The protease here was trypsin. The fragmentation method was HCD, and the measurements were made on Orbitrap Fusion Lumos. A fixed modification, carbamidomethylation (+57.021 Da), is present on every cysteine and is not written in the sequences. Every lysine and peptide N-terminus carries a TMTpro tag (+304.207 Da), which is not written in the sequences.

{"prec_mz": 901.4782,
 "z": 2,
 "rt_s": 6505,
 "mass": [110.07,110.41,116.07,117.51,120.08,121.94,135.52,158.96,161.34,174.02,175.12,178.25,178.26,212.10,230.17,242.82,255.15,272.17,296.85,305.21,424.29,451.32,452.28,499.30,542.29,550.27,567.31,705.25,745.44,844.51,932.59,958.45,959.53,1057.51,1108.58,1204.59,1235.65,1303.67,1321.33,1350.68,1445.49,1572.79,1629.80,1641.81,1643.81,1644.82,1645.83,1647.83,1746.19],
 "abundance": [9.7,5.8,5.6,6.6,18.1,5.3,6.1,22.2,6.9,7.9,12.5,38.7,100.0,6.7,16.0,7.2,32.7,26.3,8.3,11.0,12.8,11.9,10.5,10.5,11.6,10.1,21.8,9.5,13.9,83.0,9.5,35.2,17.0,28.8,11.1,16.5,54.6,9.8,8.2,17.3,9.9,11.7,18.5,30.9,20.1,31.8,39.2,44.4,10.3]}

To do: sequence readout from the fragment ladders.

The 2+ precursor ion, m/z 901.4782, has neutral mass 1800.942 Da.

y ions read from the C-terminal end; the starting point is water plus a proton (19.018):
y1 175.12: +156.10 = R
y2 272.17: +97.05 = P
y4 499.30: +227.13 = a gap that fits A + R, or L/I + N, or Q + V (order open)
y6 745.44: +246.14 = a gap that fits F + V (order open)
y7 844.51: +99.07 = V
y8 959.53: +115.02 = D
y10 1235.65: +276.12 = a gap that fits E + F (order open)
y11 1350.68: +115.03 = D
MH+ - last y ion: 451.27 = F with the terminal +304.21

Starting from a proton (1.007), the b series reads from the N-terminus:
b1 452.28: +451.27 = F with the terminal +304.21
b2 567.31: +115.03 = D
b 958.45: +391.14 = a gap, left open
b 1057.51: +99.06 = V
b 1204.59: +147.08 = F
b 1303.67: +99.08 = V

Combined: FD(276.12 Da)DVFV(227.13 Da)PR. These steps give only the mass of each gap.

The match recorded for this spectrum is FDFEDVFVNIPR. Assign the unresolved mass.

FE accounts for the 276.12 gap (calc. 276.111).
NI accounts for the 227.13 gap (calc. 227.127).
The whole peptide comes to 1800.937 Da, against 1800.942 measured.

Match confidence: 99%
Ions assigned: y1 175.12, y2 272.17, y4 499.30, y6 745.44, y7 844.51, y8 959.53, y10 1235.65, y11 1350.68, b1 452.28, b2 567.31, b5 958.45, b6 1057.51, b7 1204.59, b8 1303.67, y2-NH3 255.15, a1 424.29, imm. F 120.08, cleaved tag 305.21